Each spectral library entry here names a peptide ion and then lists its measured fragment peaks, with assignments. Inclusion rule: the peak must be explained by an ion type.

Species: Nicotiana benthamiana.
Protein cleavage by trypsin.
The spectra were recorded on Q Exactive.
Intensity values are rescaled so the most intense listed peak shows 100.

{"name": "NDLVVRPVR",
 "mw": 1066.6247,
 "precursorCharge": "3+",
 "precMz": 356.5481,
 "data": [[86.097, 22, "immonium L/I"], [87.056, 22, "a1"], [88.040, 10, "immonium D"], [175.119, 15, "y1"], [202.081, 5, "a2"], [230.077, 6, "b2"], [264.173, 8, "y4++"], [313.708, 55, "y5++"], [363.242, 100, "y6++"], [371.239, 11, "y3"], [419.783, 33, "y7++"], [477.297, 22, "y8++"], [510.313, 5, "y4-NH3"], [609.383, 8, "y5-NH3"], [708.453, 3, "y6-NH3"]]}
Posterior probability: 99%